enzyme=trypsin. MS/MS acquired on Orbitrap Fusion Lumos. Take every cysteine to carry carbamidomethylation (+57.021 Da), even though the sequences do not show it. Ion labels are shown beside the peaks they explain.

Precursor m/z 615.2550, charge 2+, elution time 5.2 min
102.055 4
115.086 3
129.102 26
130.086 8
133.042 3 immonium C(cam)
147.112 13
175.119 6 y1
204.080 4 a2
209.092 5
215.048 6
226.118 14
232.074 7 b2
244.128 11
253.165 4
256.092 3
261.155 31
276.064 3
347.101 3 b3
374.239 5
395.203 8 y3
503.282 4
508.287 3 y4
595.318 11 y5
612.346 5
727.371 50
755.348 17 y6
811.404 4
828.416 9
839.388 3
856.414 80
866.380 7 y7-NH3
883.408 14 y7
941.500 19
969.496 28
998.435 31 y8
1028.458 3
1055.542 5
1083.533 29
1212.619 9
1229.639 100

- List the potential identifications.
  {"ACDQCSLGYR": "99%"}

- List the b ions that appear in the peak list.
  b2 and b3.

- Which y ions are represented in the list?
  y1, y3, y4, y5, y6, y7 and y8.

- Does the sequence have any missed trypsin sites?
  No missed cleavages.